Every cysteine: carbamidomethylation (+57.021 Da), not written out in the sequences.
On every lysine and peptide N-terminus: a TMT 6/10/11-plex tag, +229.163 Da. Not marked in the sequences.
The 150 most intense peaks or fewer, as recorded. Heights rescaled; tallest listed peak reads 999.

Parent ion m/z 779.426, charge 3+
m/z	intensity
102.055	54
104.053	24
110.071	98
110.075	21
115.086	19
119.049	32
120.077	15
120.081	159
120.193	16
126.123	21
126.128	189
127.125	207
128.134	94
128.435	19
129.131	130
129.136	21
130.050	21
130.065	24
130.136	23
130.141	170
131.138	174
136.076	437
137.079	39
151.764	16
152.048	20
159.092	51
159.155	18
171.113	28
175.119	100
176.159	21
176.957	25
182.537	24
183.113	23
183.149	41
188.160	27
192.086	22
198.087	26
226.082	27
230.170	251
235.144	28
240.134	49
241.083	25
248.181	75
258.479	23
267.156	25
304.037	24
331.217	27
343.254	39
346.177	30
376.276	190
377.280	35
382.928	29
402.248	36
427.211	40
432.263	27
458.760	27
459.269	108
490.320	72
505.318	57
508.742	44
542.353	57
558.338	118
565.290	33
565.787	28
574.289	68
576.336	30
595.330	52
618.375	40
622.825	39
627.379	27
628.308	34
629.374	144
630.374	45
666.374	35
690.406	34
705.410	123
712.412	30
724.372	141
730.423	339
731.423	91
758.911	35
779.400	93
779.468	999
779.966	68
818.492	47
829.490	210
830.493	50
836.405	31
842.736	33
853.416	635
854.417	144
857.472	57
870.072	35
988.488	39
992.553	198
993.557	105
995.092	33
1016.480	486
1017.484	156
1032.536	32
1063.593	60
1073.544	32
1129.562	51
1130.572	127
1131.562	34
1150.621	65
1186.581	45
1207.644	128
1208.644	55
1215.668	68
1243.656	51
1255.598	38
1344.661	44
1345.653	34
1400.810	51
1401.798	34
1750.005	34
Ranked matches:
1) LQAWESEGLFQISQNK 99%
Molecular formula: C100[13C]8H168N24[15N]2O31 | Theoretical neutral mass: 2335.2578 Da | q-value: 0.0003 | From protein: UDP-N-acetylglucosamine pyrophosphorylase 1 (UAP1, A0ABI7X729) | Taxon: Felis catus | Order not fixed by the main ion series: Q2-A3, W4-E5, S6-E7, F10-Q11
Assigned peaks: tag ion 230.170, reporter 127.125, y1 376.276, reporter 126.128, reporter 131.138, reporter 130.141, F immonium 120.081, reporter 129.131, b8 1130.572, y4 705.410, reporter 128.134, y2 490.320, b3 542.353, b5 857.472, E immonium 102.055, b9 1243.656, W immonium 159.092, y5 818.492, y3 618.375, b1 343.254, y1 M+1 377.280, b7 1073.544, reporter 130.136, reporter 129.136, reporter 126.123
Likely co-fragmented peptide: TTYEEYLGSAYVTAVGNLR (3+), giving y1 175.119, y3 402.248, b2 432.263, y4 459.269, y5 558.338, b3 595.330, y6 629.374, b4 724.372, y7 730.423, y8 829.490, b5 853.416, y9 992.553, b6 1016.480, y10 1063.593, b7 1129.562, y11 1150.621, b8 1186.581, y12 1207.644, b10 1344.661

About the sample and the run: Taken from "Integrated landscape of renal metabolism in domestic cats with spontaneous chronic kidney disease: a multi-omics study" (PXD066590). Species of origin: Felis catus. Recorded for this sample: material: kidney medulla. Digestion enzyme: trypsin. For these measurements the instrument was Orbitrap Fusion Lumos.